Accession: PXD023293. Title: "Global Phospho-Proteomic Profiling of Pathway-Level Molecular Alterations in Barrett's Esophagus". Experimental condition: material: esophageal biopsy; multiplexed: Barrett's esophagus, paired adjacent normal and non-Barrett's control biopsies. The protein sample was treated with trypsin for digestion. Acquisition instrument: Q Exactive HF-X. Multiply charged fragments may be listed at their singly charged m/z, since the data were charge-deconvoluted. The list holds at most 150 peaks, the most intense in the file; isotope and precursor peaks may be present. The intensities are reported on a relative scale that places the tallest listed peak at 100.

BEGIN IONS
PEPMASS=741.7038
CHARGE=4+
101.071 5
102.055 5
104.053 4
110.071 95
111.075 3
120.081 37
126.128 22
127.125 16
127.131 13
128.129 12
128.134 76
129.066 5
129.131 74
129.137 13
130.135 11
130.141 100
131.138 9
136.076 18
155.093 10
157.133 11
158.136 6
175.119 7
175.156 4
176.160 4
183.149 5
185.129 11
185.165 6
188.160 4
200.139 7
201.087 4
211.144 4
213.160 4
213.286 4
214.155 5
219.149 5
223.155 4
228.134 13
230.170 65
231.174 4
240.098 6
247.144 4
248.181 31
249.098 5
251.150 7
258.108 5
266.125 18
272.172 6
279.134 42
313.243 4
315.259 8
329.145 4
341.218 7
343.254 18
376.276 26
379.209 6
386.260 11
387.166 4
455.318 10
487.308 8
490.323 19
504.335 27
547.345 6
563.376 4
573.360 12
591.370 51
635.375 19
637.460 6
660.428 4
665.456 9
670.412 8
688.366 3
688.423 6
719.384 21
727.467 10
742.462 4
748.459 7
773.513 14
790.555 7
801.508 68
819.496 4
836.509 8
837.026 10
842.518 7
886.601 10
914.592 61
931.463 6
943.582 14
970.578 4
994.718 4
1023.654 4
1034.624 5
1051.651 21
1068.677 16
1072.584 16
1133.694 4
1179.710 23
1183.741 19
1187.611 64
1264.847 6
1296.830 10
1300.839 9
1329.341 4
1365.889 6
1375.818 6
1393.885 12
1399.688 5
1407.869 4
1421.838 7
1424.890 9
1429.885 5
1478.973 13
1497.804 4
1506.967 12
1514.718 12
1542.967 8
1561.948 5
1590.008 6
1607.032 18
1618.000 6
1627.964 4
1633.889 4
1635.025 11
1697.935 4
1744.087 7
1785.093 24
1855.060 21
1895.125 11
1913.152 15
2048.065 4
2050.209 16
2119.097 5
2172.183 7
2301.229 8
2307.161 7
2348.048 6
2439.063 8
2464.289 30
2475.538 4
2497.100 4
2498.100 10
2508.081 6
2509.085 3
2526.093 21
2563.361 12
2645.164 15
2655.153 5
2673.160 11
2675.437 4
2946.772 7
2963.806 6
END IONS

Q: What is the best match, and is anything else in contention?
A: [TMT6plex]-IFTPLLHQIELEK[TMT6plex]PK[TMT6plex]PIPY - 0.99

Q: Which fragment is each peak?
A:
279.134 y2
943.582 y6
1300.839 y7
1429.885 y8
1542.967 y9
836.509 y10^2
1785.093 y11
1913.152 y12
2050.209 y13
343.254 b1
490.323 b2
591.370 b3
688.423 b4
801.508 b5
914.592 b6
1051.651 b7
1179.710 b8
1421.838 b10
2475.538 b15
1895.125 y12-18
573.360 b3-18
670.412 b4-18
315.259 a1
563.376 a3
660.428 a4
773.513 a5
886.601 a6
1023.654 a7
2963.806 precursor
183.149 int PL-28
211.144 int PL
223.155 int LH-28
251.150 int LH
266.125 int HQ
379.209 int LHQ
455.318 int K[TMT6plex]P
487.308 int EK[TMT6plex]
665.456 int PK[TMT6plex]PI
101.071 imm(Q)
102.055 imm(E)
110.071 imm(H)
120.081 imm(F)
136.076 imm(Y)
230.170 intact tag
126.128 reporter
127.125 reporter
127.131 reporter
128.129 reporter
128.134 reporter
129.131 reporter
129.137 reporter
130.135 reporter
130.141 reporter
131.138 reporter
111.075 imm(H)+i
231.174 intact tag+i

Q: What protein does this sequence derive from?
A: Glucose-6-phosphate 1-dehydrogenase (G6PD, P11413), residues 464 to 482.